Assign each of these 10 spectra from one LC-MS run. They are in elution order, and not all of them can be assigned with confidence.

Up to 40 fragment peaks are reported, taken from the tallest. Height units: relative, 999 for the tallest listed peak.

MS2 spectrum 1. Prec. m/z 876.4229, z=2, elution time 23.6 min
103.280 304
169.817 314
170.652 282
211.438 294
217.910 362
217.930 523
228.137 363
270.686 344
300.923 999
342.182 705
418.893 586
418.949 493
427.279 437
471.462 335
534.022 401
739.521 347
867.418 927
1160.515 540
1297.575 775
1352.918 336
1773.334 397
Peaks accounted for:
  1160.515 y11
  1297.575 y12 +H
  228.137 b2 +LN
  342.182 b3 +N
  867.418 p-H2O++
Candidate: LNNIHTSGHGGMEEQK (probable)
Modifications: none | Calculated mass: 1750.8057 Da | Error: +14.6 ppm | Share of listed intensity explained: 33% | Bonds covered: 4 of 15 | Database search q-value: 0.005 | Protein: Ribonuclease J (rnjA, A0A1D2KE14) | Position in protein: 360-375

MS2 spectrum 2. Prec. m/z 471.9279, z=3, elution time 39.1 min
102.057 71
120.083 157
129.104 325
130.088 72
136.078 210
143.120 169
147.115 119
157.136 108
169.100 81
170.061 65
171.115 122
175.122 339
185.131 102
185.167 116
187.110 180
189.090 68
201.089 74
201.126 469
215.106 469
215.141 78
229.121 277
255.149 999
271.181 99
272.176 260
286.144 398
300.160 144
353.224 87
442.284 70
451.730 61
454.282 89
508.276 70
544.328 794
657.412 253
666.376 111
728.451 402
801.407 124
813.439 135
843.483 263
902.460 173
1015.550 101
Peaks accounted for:
  147.115 y1 +K
  801.407 y6
  902.460 y7 +T
  451.730 y7++
  1015.550 y8 +L
  508.276 y8++
  229.121 b2 +VE
  300.160 b3 +A
  129.104 y1-H2O
  130.088 y1-NH3
  201.126 a2
  102.057 immonium E
  120.083 immonium F
Candidate: VEAVLTFQNHQK (secure)
Modifications: none | Calculated mass: 1412.7412 Da | Error: +14.6 ppm | Share of listed intensity explained: 26% | Bonds covered: 6 of 11 | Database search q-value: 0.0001 | Protein: DNA-binding response regulator (BTBSAS_60094, A0A1D2KG87) | Position in protein: 194-205

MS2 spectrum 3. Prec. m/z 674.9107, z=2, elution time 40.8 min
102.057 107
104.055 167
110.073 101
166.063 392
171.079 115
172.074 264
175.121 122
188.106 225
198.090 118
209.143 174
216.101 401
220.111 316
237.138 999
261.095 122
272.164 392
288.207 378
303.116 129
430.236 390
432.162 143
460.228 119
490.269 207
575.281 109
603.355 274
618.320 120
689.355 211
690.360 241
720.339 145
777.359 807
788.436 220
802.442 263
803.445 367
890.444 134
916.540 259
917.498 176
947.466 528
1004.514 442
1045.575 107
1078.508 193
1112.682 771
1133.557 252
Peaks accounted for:
  603.355 y5
  916.540 y8 +TLV
  1112.682 y10 +PV
  237.138 b2 +VH
  209.143 a2
  110.073 immonium H
Candidate: VHPVTLVNTLQK (probable)
Modifications: none | Calculated mass: 1347.7874 Da | Error: +14.4 ppm | Share of listed intensity explained: 23% | Bonds covered: 3 of 11 | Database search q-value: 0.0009

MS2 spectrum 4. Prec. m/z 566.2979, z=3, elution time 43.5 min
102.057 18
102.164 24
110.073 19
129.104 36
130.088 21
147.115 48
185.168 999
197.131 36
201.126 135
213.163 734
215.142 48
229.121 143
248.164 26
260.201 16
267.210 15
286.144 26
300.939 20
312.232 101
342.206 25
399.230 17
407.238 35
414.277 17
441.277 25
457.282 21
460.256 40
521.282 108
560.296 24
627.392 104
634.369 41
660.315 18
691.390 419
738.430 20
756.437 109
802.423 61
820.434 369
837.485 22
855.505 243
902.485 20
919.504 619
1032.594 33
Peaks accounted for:
  147.115 y1 +K
  248.164 y2 +T
  837.485 y7
  130.088 y1-NH3
  820.434 y7-NH3
  919.504 y8-NH3
  460.256 y8-NH3++
  102.057 a1
  215.142 a2
  560.296 p-H2O+++
  110.073 immonium H
Candidate: EIEDHHVSFIEITK (uncertain)

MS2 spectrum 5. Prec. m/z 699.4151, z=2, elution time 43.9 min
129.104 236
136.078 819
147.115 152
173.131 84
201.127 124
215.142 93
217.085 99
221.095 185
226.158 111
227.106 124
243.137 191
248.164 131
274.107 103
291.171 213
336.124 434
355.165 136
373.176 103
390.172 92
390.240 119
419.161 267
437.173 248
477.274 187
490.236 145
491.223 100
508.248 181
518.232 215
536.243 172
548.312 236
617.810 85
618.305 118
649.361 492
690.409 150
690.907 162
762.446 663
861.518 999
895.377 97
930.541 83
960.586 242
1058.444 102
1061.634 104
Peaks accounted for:
  147.115 y1 +K
  248.164 y2 +T
  930.541 y9
  226.158 b2 +KP
  690.409 p-H2O++
  690.907 p-H2O++ isotope
Candidate: KPELAVLDNVATK (probable)
Modifications: none | Calculated mass: 1396.7926 Da | Error: +16.5 ppm | Share of listed intensity explained: 9% | Bonds covered: 4 of 12 | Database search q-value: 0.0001

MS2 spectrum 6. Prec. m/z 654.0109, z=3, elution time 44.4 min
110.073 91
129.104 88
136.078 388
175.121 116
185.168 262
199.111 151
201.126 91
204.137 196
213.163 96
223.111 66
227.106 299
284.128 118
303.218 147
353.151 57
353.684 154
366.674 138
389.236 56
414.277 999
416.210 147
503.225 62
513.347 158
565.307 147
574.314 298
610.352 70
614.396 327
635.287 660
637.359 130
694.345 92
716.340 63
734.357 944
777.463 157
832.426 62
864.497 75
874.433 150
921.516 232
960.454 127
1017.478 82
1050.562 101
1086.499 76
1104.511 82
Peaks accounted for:
  175.121 y1 +R
  303.218 y2 +K
  874.433 y15++
  213.163 b2 +IV
  734.357 b13-H2O++
  185.168 a2
Candidate: IVDETDIDILDDKGDKR (uncertain)

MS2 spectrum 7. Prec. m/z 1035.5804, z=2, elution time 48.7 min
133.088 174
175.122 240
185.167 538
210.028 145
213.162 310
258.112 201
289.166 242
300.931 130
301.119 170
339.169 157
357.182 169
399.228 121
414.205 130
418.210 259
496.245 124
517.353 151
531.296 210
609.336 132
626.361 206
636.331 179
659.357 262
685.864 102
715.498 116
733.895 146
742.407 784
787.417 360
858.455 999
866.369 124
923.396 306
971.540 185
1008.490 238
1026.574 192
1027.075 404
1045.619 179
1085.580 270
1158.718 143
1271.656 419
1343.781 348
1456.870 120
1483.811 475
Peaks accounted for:
  175.122 y1 +R
  517.353 y4 +TLK
  715.498 y6 +VV
  1045.619 y9 +QSD
  1343.781 y12 +GQL
  1456.870 y13 +L
  258.112 b2 +EQ
  357.182 b3 +V
  339.169 b3-H2O
  1026.574 p-H2O++
  1027.075 p-NH3++
Candidate: EQVEQLGQLQSDVVTLKR (probable)
Modifications: none | Calculated mass: 2069.1117 Da | Error: +16.7 ppm | Share of listed intensity explained: 22% | Bonds covered: 8 of 17 | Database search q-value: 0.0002 | Protein: Cell shape-determining protein MreC (mreC, A0A1D2KDT8) | Position in protein: 81-98

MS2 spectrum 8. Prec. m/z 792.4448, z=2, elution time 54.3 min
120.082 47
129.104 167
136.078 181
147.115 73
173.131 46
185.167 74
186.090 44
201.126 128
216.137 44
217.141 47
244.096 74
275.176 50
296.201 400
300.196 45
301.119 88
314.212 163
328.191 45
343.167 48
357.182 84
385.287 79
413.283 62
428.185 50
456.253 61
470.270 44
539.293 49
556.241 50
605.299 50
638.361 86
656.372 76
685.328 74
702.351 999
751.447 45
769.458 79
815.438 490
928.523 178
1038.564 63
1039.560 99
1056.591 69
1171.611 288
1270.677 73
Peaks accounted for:
  147.115 y1 +K
  275.176 y2 +Q
  605.299 y5 +SNE
  702.351 y6 +P
  815.438 y7 +L
  928.523 y8 +I
  1056.591 y9 +Q
  1171.611 y10 +D
  1270.677 y11 +V
  201.126 b2 +LS
  314.212 b3 +L
  413.283 b4 +V
  656.372 b6 +DQ
  769.458 b7 +I
  129.104 y1-H2O
  685.328 y6-NH3
  456.253 y8-NH3++
  1038.564 y9-H2O
  1039.560 y9-NH3
  296.201 b3-H2O
  638.361 b6-H2O
  751.447 b7-H2O
  173.131 a2
  385.287 a4
  244.096 internal DQ
  300.196 internal SLV
  328.191 internal LVD
  343.167 internal VDQ
  357.182 internal DQI
  428.185 internal PSNE
  470.270 internal DQIL
  556.241 internal PSNEQ
Candidate: LSLVDQILPSNEQK (secure)
Modifications: none | Calculated mass: 1582.8566 Da | Error: +11.6 ppm | Share of listed intensity explained: 88% | Bonds covered: 10 of 13 | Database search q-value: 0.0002

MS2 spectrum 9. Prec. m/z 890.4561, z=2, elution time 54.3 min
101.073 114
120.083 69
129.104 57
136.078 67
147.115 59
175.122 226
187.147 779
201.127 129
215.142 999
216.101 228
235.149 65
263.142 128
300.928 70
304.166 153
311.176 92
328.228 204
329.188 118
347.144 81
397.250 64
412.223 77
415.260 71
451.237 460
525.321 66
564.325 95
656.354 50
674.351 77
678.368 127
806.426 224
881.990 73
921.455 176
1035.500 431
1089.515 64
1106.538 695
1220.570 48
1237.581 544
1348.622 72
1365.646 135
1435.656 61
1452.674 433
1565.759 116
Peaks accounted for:
  175.122 y1 +R
  304.166 y2 +E
  451.237 y3 +F
  564.325 y4 +I
  678.368 y5 +N
  806.426 y6 +Q
  921.455 y7 +D
  1035.500 y8 +N
  1106.538 y9 +A
  1237.581 y10 +M
  1365.646 y11 +Q
  1452.674 y12 +S
  1565.759 y13 +I
  215.142 b2 +TI
  328.228 b3 +I
  415.260 b4 +S
  1089.515 y9-NH3
  1348.622 y11-NH3
  1435.656 y12-NH3
  397.250 b4-H2O
  656.354 b6-H2O
  187.147 a2
  201.127 internal IS
  216.101 internal SQ
  311.176 internal ISQ-H2O
  329.188 internal ISQ
  347.144 internal SQM
  101.073 immonium Q
  120.083 immonium F
Candidate: TIISQMANDQNIFER (secure)
Modifications: none | Calculated mass: 1778.8621 Da | Error: +19.9 ppm | Share of listed intensity explained: 90% | Bonds covered: 13 of 14 | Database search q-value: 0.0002

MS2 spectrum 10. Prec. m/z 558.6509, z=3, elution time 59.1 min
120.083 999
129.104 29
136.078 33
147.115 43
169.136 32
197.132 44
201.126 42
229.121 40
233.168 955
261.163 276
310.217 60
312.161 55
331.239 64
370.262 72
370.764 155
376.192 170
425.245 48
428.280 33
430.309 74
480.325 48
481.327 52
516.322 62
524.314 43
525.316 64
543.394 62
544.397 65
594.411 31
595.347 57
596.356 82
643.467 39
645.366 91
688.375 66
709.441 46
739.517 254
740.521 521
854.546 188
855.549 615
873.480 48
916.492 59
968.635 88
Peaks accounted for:
  516.322 y4
  645.366 y5 +E
  873.480 y7 +DI
  525.316 b5
  688.375 b6 +Y
  916.492 b8 +LD
  136.078 immonium Y
Candidate: KPIDAYLDIEDIIR (probable)
Modifications: none | Calculated mass: 1672.9036 Da | Error: +16.3 ppm | Share of listed intensity explained: 7% | Bonds covered: 6 of 13 | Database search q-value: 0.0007
Likely also present: FLDPVIVALK, 2+, precursor 557.86. Ions: y1 147.115, b2 261.163, y3 331.239, b3 376.192, y4 430.309, y5 543.394, y7 739.517, y8 854.546

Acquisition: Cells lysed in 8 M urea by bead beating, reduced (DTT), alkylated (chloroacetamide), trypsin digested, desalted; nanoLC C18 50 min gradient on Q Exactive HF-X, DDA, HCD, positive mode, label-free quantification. Sample conditions: material: bacterial cells; medium: meat simulation medium; time: exponential growth phase. Peptides were generated by digestion with trypsin. Spectra from Q Exactive HF-X, fragmentation method HCD.